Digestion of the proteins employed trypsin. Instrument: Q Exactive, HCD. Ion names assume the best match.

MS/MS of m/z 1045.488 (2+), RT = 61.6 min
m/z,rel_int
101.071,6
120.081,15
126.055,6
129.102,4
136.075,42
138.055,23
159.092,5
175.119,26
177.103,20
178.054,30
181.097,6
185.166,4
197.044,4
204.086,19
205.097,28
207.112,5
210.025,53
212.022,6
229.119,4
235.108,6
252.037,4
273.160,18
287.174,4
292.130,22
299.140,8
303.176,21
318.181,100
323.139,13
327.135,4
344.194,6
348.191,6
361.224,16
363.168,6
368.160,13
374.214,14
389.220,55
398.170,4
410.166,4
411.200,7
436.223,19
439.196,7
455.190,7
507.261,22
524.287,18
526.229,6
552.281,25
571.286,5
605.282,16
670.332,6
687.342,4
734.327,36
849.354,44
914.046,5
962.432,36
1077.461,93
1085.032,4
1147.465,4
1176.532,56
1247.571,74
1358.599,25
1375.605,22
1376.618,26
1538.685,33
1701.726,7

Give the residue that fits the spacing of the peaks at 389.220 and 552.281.
Subtraction gives 163.061, which matches the residue mass of tyrosine (Y) (163.063).

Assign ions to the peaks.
{"b3": 318.18, "y9": 1077.46, "y11": 1247.57, "y10": 1176.53, "b4": 389.22, "y7": 849.35, "Imm-Y": 136.08, "y8": 962.43, "y6": 734.33, "y13": 1538.69, "b2": 205.10, "y1": 175.12, "b5": 552.28, "y12-NH3": 1358.60, "internal YQ": 292.13, "y2": 303.18, "a2": 177.10, "a5": 524.29, "y5": 605.28, "a4": 361.22, "Imm-F": 120.08, "y3": 374.21, "internal YY-CO": 299.14, "internal YYQ": 455.19, "internal AYYQ": 526.23, "internal LAY": 348.19, "Imm-Q": 101.07, "internal AY": 235.11, "internal YQA": 363.17, "internal AY-CO": 207.11, "internal DL": 229.12, "internal YY": 327.14, "internal AYY": 398.17}

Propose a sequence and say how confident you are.
GFLAYYQAVDLDEC(cam)AAQR
Est. probability: 99%

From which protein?
complement subcomponent C1r (C1R, A0ABI7YST5), residues 179 to 196.

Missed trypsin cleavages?
None.

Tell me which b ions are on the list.
b2, b3, b4 and b5.